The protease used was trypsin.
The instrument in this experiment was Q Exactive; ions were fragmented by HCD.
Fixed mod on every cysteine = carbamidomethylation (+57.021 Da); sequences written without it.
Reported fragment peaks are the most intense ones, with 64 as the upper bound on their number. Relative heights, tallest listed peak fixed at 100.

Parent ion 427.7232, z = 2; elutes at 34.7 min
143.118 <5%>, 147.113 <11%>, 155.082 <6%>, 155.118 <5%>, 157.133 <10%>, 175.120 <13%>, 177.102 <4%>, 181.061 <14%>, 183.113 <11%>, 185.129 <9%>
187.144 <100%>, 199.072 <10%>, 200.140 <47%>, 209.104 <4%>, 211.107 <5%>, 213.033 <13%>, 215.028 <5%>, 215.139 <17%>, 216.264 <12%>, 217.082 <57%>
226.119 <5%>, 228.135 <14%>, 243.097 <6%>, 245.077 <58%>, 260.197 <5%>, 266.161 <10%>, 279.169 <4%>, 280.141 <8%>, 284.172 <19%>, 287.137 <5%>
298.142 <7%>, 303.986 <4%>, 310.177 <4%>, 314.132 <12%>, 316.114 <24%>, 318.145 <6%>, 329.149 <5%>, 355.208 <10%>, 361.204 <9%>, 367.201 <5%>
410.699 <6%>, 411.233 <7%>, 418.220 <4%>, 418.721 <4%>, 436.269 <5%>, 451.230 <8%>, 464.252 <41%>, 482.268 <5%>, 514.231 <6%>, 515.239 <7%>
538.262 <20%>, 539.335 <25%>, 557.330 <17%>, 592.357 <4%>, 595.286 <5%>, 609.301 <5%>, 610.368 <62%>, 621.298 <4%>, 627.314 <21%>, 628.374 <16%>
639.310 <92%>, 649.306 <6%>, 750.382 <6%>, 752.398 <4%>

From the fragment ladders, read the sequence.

The 2+ precursor at m/z 427.7232 corresponds to a neutral mass of 853.432 Da.

Here is the y series, read from the C-terminus and starting from water plus a proton (19.018):
y1 147.113: +128.095 = K
y2 310.177: +163.064 = Y
y3 367.201: +57.024 = G
y4 464.252: +97.051 = P
y5 627.314: +163.062 = Y
From the final y ion to the full peptide (MH+): 227.13 = a mass that would fit A + R, or L/I + N, or Q + V

From these steps alone: [gap 227.13]YPGYK.

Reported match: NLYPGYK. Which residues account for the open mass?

Gap 227.13 -> NL (227.127)
The peptide's calculated mass is 853.433 Da.

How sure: 99%
Annotated peaks:
200.140: a(2)
464.252: y(4)
627.314: y(5)
228.135: b(2)
147.113: y(1)
211.107: b(2)-NH3
367.201: y(3)
418.721: precursor-H2O 2+
310.177: y(2)